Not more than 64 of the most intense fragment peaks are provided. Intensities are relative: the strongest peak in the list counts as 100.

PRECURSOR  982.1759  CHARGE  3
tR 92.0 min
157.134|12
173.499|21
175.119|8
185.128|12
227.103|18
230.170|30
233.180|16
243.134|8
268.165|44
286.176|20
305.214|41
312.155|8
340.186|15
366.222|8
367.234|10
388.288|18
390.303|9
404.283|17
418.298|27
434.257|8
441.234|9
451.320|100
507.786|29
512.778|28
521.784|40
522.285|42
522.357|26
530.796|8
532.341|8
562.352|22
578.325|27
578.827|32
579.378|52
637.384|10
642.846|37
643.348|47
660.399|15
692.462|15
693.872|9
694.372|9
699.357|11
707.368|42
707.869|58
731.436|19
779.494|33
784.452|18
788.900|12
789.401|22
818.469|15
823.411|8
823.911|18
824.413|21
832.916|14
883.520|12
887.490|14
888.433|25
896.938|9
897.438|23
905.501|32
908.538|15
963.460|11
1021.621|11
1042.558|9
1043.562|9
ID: (tmtpro)-LNQASSHLEEYSEMLESIQK(tmtpro)
Est. probability: 99%
PTMs: a TMTpro tag on the N-terminus and a TMTpro tag on K20
Molecular formula: C115[13C]14H208N28[15N]4O43S
Theoretical neutral mass: 2943.5145 Da
Mass error: -2.9 ppm
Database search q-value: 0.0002
Order not fixed by the main ion series: S12-E13
Peak assignments:
451.320: y1+
579.378: y2+
692.462: y3+
779.494: y4+
908.538: y5+
1021.621: y6+
418.298: b1+
532.341: b2+
660.399: b3+
731.436: b4+
818.469: b5+
905.501: b6+
1042.558: b7+
521.784: b7++
578.325: b8++
642.846: b9++
707.368: b10++
788.900: b11++
896.938: b13++
562.352: y2-NH3+
887.490: b6-H2O+
512.778: b7-H2O++
823.411: b12-H2O++
390.303: a1+
243.134: int LE
305.214: intact tag
522.285: b7++ iso1
578.827: b8++ iso1
643.348: b9++ iso1
707.869: b10++ iso1
789.401: b11++ iso1
1043.562: b7+ iso1

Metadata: The sample was obtained from Rattus norvegicus. Experimental condition: material: whole brain. Proteolysis was carried out with trypsin. Acquisition: HCD on Orbitrap Fusion.